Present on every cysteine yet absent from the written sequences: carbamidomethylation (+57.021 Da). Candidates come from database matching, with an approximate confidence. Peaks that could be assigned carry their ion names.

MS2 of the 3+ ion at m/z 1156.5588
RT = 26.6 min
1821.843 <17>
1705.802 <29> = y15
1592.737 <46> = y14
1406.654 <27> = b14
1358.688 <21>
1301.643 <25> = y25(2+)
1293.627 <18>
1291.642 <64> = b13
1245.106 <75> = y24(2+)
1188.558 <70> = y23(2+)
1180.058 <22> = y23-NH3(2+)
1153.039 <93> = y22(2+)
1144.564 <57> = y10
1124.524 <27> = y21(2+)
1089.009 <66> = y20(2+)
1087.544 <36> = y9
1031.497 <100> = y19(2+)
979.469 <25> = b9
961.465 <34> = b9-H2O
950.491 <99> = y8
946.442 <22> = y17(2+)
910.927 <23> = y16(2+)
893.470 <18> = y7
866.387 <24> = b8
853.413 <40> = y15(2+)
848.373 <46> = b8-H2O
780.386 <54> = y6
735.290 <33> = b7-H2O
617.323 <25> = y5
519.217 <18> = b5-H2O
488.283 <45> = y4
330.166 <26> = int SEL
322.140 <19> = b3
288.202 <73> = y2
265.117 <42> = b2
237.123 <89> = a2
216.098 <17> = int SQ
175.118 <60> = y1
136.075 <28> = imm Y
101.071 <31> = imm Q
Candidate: TYGSQSELILAGAN(deam)GLADLGEDFGHGLYEAELR
Conf.: near certain
Next best: -
Formula: C152H231N39O54
Calculated mass: 3466.6529 Da
Error: +0.5 ppm
Matched intensity: 97%
Bond coverage: 22 of 32
Precursor neutral mass: 3466.655 Da
Stretches of unproven order: T1-Y2, S4-L8, G15-L16, G20-F23, A30-E31

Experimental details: Digest: trypsin. Which instrument and fragmentation? Q Exactive HF and HCD.